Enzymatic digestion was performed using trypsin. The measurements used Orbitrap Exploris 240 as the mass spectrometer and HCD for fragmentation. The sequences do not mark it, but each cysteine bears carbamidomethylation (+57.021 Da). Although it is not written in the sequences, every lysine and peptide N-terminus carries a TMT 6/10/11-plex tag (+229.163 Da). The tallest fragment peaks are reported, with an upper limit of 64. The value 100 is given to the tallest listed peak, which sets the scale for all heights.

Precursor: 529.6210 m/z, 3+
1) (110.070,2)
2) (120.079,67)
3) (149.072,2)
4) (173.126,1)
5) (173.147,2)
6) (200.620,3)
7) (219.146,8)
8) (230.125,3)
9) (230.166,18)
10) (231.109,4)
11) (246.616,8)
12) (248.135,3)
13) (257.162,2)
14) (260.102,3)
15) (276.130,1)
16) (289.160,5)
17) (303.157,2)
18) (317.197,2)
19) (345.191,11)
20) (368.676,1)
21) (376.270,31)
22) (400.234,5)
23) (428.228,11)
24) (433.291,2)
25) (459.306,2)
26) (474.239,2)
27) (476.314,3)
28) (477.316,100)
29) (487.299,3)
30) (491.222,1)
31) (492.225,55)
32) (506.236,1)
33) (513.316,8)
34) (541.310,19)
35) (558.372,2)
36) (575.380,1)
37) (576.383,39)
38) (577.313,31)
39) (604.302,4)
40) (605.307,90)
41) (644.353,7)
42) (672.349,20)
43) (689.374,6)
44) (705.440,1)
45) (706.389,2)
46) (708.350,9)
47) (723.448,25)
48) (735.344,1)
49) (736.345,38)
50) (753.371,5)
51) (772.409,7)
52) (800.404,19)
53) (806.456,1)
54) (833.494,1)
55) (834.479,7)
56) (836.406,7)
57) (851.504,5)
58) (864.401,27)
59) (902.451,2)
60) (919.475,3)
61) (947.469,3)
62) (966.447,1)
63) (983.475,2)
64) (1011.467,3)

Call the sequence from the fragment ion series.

Neutral mass 1585.841 Da (precursor m/z 529.6210, 3+).

Reading from the C-terminal end, the y series starts at water plus a proton (19.018):
y1 376.270: +357.252 = K(+229.16)
y2 477.316: +101.046 = T
y3 576.383: +99.067 = V
y4 723.448: +147.065 = F
y5 851.504: +128.056 = Q
Last y ion to MH+: 735.34 = a stretch that the mass alone does not identify

Reading the b ions from the N-terminus, with a proton (1.007) as the start:
b1 345.191: +344.184 = D with the terminal +229.16
b2 492.225: +147.034 = M(+15.99)
b3 605.307: +113.082 = L/I
b4 736.345: +131.038 = M
b5 864.401: +128.056 = Q
b6 1011.467: +147.066 = F
Interval from the last b ion to the full peptide (MH+ less H2O): 557.37 = a stretch that the mass alone does not identify

Matched to DM[Oxidation]LMQFVTK, 1585.861 Da calc. Caveat: nothing in these steps tells L from I.

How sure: confident
Fragment ions: y1 376.270, y2 477.316, y3 576.383, y4 723.448, y5 851.504, b1 345.191, b2 492.225, b3 605.307, b4 736.345, b5 864.401, b6 1011.467, y2-H2O 459.306, y3-H2O 558.372, y4-H2O 705.440, y5-H2O 833.494, y5-NH3 834.479, b2-CH4SO 428.228, b3-CH4SO 541.310, b4-CH4SO 672.349, b5-CH4SO 800.404, b6-CH4SO 947.469, a1 317.197, a3 577.313, a4 708.350, a5 836.406, a6 983.475, int QF-CO 248.135, int MQ 260.102, int QF 276.130, int MQFV 506.236, Imm-F 120.079, intact tag 230.166